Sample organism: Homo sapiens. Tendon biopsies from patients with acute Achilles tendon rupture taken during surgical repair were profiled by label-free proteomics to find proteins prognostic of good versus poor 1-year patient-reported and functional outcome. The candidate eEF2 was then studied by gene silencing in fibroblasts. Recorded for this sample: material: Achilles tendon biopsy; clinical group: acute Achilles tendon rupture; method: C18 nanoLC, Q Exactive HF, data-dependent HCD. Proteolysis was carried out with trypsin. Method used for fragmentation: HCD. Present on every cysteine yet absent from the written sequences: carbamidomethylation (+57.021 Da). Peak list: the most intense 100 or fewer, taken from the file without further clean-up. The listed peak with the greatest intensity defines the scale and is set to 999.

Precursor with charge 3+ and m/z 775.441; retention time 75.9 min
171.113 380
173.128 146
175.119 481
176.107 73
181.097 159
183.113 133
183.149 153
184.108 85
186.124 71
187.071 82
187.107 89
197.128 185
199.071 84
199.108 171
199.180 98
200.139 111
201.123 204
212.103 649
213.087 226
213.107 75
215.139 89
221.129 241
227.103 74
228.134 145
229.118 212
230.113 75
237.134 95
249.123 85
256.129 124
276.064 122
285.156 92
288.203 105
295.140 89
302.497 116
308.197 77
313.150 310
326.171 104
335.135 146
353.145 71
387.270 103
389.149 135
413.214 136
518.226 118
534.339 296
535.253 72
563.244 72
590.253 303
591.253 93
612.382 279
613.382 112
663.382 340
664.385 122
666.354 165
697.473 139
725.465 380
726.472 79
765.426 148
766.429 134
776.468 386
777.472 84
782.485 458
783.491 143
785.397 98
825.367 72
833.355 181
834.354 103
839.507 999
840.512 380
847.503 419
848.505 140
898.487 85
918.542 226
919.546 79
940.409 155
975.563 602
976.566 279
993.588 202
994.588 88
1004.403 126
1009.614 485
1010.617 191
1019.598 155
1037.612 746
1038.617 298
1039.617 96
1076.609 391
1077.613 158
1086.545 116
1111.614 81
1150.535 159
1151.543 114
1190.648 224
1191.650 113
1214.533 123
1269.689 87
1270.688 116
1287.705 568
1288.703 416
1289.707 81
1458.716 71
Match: RQLTLLGGPTPNTGAALEFVLR
ID confidence: near certain
Next best: n/a
Modifications: none
Molecular formula: C104H174N30O30
Explained intensity: 66%
Bonds covered: 15 of 21
Source protein: Collagen alpha-3(VI) chain (COL6A3, P12111)
Termini: one end was not made by the enzyme
Labelled peaks: 839.51 is b8; 1037.61 is b10; 212.10 is internal-PN; 975.56 is y9; 1287.71 is y12; 1009.61 is a10; 175.12 is y1; 782.49 is b7; 847.50 is y7; 1288.70 is y12 iso1; 1076.61 is y10; 840.51 is b8 iso1; 171.11 is internal-LG; 725.47 is b6; 663.38 is y5; 313.15 is internal-TPN; 1038.62 is b10 iso1; 534.34 is y4; 612.38 is b5; 976.57 is y9 iso1; 918.54 is y8; 1190.65 is y11; 1010.62 is a10 iso1; 197.13 is internal-LT-H2O; 199.11 is internal-PT; 181.10 is internal-PT-H2O; 1077.61 is y10 iso1; 1019.60 is b10-H2O; 228.13 is internal-LGG; 783.49 is b7 iso1; 848.51 is y7 iso1; 697.47 is a6; 256.13 is internal-GPT; 664.39 is y5 iso1; 1270.69 is y12-NH3; 1191.65 is y11 iso1; 613.38 is b5 iso1; 288.20 is y2; 387.27 is y3; 1039.62 is b10 iso2; 215.14 is internal-LT; 295.14 is internal-TPN-H2O; 1269.69 is y12-H2O; 184.11 is internal-PN-CO; 1289.71 is y12 iso2; 726.47 is b6 iso1; 919.55 is y8 iso1; 213.11 is internal-PN iso1; 230.11 is internal-TGA